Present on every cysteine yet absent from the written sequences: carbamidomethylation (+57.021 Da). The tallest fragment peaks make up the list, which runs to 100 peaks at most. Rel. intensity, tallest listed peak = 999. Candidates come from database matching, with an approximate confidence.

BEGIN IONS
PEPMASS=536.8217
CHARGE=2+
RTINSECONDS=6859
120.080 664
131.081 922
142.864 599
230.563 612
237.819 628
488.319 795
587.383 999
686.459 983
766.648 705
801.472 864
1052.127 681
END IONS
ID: SAIDVVSILR
Conf.: 90%
Molecular formula: C47H85N13O15
Calculated monoisotopic mass: 1071.6288 Da
Intensity explained: 54%
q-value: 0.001
Taxon: Proteus mirabilis
Measured neutral mass: 1071.629 Da
Peptide ends: one end was not made by the enzyme
Residues the ladder does not order: S1-I3, S7-R10
What each peak is:
a2 131.081
y4 488.319
y5 587.383
y6 686.459
y7 801.472

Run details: The study's record names Candida albicans and Proteus mirabilis HI4320. Sample conditions: strain: HI4320; medium: KBM cell culture medium; treatment: none (unconditioned medium); time: 5 h. enzyme=trypsin. The instrument used was Q Exactive HF.